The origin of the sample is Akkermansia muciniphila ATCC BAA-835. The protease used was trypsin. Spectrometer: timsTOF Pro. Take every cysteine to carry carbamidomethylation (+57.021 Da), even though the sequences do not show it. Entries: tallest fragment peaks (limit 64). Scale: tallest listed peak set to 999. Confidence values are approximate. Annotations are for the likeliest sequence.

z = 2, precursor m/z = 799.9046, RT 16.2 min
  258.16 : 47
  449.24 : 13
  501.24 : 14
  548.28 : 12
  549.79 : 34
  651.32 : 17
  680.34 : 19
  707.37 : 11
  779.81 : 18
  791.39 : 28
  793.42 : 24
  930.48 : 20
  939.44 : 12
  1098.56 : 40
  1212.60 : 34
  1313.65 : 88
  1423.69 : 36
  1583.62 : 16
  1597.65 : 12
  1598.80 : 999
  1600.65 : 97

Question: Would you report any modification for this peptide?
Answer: No reportable modification.

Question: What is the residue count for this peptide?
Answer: 13 residues in total.

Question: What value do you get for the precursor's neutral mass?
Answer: The neutral mass is 1597.795 Da, from (m/z − 1.00728) × 2.

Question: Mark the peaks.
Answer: 680.34 [y5] | 793.42 [y6 +I] | 930.48 [y7 +H] | 1098.56 [y9 +PA] | 549.79 [y9^2+] | 1212.60 [y10 +N] | 1313.65 [y11 +T] | 501.24 [b4] | 651.32 [b6-H2O] | 258.16 [a2] | 791.39 [precursor-NH3^2+] | 1598.80 [precursor] | 548.28 [PAHIE internal]

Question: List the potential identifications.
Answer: WVTNPAHIEQTFR (99%)

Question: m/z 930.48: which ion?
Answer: The signal at m/z 930.48 corresponds to y7, namely the last 7 residues (HIEQTFR), charge 1+.

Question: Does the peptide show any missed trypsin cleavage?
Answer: No site was missed.

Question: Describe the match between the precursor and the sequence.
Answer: The computed m/z is 799.9073; the error is therefore -3.4 ppm.

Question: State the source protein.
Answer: Vitamin B12-dependent ribonucleotide reductase (Amuc_1970, B2UNR7), residues 398 to 410.